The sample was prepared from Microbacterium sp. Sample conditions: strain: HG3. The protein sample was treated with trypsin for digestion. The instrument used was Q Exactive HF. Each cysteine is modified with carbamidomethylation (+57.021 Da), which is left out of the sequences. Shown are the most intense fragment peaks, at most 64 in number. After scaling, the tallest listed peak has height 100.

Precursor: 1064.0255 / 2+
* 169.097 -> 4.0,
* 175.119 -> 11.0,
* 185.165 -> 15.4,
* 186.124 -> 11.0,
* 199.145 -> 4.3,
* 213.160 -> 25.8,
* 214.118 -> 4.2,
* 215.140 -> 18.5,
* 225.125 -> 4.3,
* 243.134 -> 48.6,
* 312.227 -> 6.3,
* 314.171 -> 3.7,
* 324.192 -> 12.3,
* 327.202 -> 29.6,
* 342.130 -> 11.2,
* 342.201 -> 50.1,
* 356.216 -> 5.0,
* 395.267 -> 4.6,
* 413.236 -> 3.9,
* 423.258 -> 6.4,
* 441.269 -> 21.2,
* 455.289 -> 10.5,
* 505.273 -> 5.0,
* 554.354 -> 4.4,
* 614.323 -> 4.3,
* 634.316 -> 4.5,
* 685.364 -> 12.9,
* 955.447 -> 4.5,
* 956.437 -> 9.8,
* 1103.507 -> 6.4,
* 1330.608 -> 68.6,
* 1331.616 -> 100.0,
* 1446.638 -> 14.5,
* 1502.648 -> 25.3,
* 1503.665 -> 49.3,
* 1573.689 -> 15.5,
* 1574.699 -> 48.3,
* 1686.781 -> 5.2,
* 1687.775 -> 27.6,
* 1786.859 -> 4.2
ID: ELVVLAGDPMFTGYETTGAR (very high)
Mods: none
Molecular formula: C94H147N23O31S
Precursor mass error: +0.5 ppm
Intensity explained: 63%
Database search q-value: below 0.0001
Fragment ions: 175.119 is y1 | 185.165 is int(LV-CO) | 199.145 is int(VV) | 213.160 is int(LV) | 215.140 is a2 | 225.125 is b2-H2O | 243.134 is b2 | 312.227 is int(LVV) | 324.192 is b3-H2O | 342.201 is b3 | 423.258 is b4-H2O | 441.269 is b4 | 505.273 is y5 | 554.354 is b5 | 634.316 is y6 | 955.447 is y9 | 1330.608 is y12 | 1331.616 is y12 isotope | 1502.648 is y14 | 1573.689 is y15 | 1686.781 is y16